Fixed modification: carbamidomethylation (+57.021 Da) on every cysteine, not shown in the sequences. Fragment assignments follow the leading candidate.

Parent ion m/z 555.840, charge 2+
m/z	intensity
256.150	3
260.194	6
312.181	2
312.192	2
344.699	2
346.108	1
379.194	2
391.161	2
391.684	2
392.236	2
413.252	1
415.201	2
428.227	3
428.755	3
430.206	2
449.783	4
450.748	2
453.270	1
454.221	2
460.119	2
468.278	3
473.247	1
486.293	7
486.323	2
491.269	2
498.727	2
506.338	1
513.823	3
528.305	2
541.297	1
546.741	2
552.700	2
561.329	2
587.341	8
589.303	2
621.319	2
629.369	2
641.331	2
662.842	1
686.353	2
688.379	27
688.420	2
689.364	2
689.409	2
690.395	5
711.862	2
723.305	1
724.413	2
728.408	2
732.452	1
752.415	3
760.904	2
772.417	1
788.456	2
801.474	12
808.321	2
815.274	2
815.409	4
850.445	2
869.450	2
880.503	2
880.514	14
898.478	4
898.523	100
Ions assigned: y8+ 898.523, y6+ 688.379, y8-H2O+ 880.514, y7+ 801.474, y5+ 587.341, y4+ 486.293, y2+ 260.194, y4-H2O+ 468.278, internal PLT 312.192, y6++ 344.699, y7-H2O++ 392.236, b5-H2O+ 506.338
Leading candidate: VLPLTTPELK
Certainty: almost certain
Molecular formula: C52H91N11O15 | Calculated mass: 1109.6696 Da | Matched intensity: 63% | Cleavages seen: 6 of 9 | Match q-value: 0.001 | Source protein: UPF0246 protein CCNA_03496 (CCNA_03496, B8H5B6) | Location: 19-28 | Species: Caulobacter vibrioides | Precursor neutral mass: 1109.665 Da

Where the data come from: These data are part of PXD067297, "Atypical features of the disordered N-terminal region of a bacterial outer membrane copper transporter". The sample is from Caulobacter vibrioides NA1000. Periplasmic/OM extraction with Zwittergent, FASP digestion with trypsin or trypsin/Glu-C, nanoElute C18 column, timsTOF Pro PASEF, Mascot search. Experimental condition: strain: NA1000; medium: PYE. Digestion enzyme: trypsin. Which instrument? timsTOF Pro.